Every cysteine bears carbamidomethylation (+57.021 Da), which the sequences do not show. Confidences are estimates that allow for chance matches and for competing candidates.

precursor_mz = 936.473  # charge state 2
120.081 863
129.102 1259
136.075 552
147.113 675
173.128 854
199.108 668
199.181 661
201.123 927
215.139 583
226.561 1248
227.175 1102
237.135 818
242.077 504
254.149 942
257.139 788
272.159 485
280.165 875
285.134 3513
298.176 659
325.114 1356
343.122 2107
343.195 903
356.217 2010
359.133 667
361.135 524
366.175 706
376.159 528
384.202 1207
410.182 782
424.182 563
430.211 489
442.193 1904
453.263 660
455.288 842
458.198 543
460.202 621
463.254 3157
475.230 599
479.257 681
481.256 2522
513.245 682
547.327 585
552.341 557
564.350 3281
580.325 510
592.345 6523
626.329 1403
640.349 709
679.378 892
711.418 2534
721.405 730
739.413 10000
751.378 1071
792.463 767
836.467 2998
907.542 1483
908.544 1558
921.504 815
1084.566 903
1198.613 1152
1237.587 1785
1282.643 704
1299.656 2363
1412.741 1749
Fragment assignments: y5 (592.345), y11 (1299.656), b4-18 (343.122), b5-18 (442.193), y12 (1412.741), y1-18 (129.102), y10 (1198.613), y2-17 (201.123), y9 (1084.566), y6 (679.378), immonium F (120.081), y8 (921.504), y7 (792.463), y1 (147.113), b5 (460.202), immonium Y (136.075), b4 (361.135), b3-18 (242.077)
Match: DGSTVITNYELSNFLAK - confident, 99%
Calculated mass: 1870.9313 Da | Bond coverage: 10 of 16 | Source protein: UPF0173 metal-dependent hydrolase Ferpe_0719 (Ferpe_0719, H9UBE8) | Location: 64-80 | Taxon: Fervidobacterium pennivorans | Stretches of unproven order: D1-T4, N13-A16

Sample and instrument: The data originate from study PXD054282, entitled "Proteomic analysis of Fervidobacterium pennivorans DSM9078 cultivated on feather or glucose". Sampled organism(s): Fervidobacterium pennivorans DSM 9078. Experimental condition: strain: DSM 9078; genome: CP003260. The digest was prepared with trypsin. Source instrument: Orbitrap Exploris 480.